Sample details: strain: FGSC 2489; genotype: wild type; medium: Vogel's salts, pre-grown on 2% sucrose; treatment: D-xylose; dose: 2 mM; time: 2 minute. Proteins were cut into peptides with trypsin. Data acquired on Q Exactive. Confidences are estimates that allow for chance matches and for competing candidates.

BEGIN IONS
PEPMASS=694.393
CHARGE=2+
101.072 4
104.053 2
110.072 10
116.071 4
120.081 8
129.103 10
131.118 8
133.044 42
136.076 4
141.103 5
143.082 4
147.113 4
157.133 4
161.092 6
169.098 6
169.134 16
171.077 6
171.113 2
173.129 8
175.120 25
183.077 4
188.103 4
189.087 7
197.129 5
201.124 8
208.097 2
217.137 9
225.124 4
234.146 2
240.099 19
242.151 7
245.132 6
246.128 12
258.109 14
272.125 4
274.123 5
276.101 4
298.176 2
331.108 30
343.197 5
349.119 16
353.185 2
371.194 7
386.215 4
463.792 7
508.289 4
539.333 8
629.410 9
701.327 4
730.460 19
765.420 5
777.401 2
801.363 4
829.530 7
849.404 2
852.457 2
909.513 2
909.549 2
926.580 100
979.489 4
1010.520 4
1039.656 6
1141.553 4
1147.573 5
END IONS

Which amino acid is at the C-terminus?
Arginine, symbol R.

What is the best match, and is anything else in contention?
STC(+57.02)LPVTGGIVKR
Probability correct: 0.99

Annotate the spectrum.
y9 (926.580), C(cam) immonium (133.044), b3-H2O (331.108), y1 (175.120), y7 (730.460), int. PV-CO (169.134), b3 (349.119), int. C(+57.02)L-CO (246.128), y6 (629.410), int. VT (201.124), int. VT-CO (173.129), b2 (189.087), y9++ (463.792), y8 (829.530), b2-H2O (171.077), y10 (1039.656), a2 (161.092), int. C(+57.02)L (274.123), int. PV (197.129), y9-NH3 (909.549), int. PVT (298.176), int. GI (171.113)

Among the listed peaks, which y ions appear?
y1, y6, y7, y8, y9 and y10.

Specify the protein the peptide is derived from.
Glutamate synthase [NADH] (en(am)-2, V5IN94), residues 2092 to 2104.

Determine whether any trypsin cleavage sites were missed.
The peptide has 1, after K12.